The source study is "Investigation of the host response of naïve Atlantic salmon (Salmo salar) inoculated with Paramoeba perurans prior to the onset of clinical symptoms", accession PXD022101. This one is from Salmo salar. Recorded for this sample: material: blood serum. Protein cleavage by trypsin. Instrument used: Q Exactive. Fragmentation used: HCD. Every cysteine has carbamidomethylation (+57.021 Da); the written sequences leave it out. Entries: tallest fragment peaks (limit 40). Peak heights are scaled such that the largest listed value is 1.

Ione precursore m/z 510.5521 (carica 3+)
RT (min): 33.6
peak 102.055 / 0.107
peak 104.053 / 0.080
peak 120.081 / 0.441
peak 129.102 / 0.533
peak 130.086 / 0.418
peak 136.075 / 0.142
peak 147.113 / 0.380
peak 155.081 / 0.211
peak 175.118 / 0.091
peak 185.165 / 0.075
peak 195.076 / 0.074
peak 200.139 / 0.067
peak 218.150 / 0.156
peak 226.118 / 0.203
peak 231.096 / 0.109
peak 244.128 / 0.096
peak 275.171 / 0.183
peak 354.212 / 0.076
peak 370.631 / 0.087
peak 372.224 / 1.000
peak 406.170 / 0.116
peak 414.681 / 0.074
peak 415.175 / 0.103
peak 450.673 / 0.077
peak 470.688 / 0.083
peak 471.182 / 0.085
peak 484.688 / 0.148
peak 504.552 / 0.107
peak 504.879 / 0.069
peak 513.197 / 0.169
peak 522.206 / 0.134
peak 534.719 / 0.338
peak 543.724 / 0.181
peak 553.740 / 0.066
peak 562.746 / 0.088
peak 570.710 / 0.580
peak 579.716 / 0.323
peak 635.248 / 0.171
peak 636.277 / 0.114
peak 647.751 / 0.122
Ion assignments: 147.113 (y1) | 218.150 (y2) | 275.171 (y3) | 372.224 (y4) | 244.128 (y5(2+)) | 562.746 (y11(2+)) | 636.277 (y12(2+)) | 129.102 (y1-18) | 130.086 (y1-17) | 200.139 (y2-18) | 354.212 (y4-18) | 553.740 (y11-18(2+)) | 102.055 (a1) | 231.096 (a2) | 504.552 (precursor-18(3+)) | 504.879 (precursor-17(3+)) | 155.081 (int(PG)) | 226.118 (int(PGA)) | 120.081 (imm F)
Proposed sequence: EEFSLNVEGDPGAK + a calcium ion in place of two protons (+37.947 Da) (site open) 90%
Protein match: Complement C3 (LOC106569365, A0A1S3LZ12)
Residues: 569-582
Protein's organism: Salmo salar